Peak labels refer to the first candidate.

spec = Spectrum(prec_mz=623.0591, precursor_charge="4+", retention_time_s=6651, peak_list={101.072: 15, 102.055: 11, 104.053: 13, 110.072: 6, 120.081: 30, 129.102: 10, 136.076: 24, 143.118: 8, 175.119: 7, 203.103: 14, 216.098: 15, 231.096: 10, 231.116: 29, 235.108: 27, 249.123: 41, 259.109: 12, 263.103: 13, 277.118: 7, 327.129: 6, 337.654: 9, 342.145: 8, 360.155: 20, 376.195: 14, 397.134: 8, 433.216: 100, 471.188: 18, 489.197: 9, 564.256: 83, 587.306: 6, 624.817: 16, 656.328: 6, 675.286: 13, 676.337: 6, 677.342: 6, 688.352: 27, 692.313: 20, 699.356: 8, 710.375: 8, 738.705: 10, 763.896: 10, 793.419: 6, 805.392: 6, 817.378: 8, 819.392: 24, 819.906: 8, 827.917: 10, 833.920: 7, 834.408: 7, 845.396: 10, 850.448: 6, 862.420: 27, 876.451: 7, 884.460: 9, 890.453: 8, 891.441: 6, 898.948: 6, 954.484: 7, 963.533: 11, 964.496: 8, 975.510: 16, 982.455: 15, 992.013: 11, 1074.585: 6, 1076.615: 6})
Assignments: 175.119 is y1, 376.195 is y3, 433.216 is y4, 564.256 is y5, 692.313 is y6, 805.392 is y7, 862.420 is y8, 975.510 is y9, 1074.585 is y10, 827.917 is y15^2, 884.460 is y16^2, 992.013 is y18^2, 277.118 is b2, 675.286 is y6-17, 337.654 is y6-18^2, 845.396 is y8-17, 819.392 is y15-17^2, 259.109 is b2-18, 360.155 is b3-18, 489.197 is b4-18, 817.378 is b7-18, 833.920 is b15-18^2, 834.408 is b15-17^2, 890.453 is b16-18^2, 954.484 is b17-18^2, 102.055 is a1, 249.123 is a2, 203.103 is int TE-28, 216.098 is int SQ, 231.096 is int TE, 101.072 is immonium Q, 104.053 is immonium M, 110.072 is immonium H, 120.081 is immonium F
Peptide matches:
  EFTESQLQ(deam)EGKHVIGLQMGSNR: very high
Precursor mass error: +2.3 ppm
Protein match: Transgelin (TAGLN, Q01995)
Protein's organism: Homo sapiens
Residues the ladder does not order: E1-F2, T3-E4, S5-Q6, Q8-H12, S20-N21

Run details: The sample was taken from Homo sapiens. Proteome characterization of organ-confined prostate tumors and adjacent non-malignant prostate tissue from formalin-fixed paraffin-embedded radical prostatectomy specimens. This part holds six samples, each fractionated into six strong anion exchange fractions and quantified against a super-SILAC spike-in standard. FFPE tissue protein extraction, FASP digestion, SAX fractionation into 6 fractions, super-SILAC heavy-labelled spike-in standard; LC-MS/MS on Q Exactive. Sample conditions: material: prostate tissue, FFPE radical prostatectomy; extract: whole cell protein extract, FASP digest; method: super-SILAC spike-in, SAX fractionation, Q Exactive. Cleaved with trypsin. The spectra were recorded with HCD fragmentation.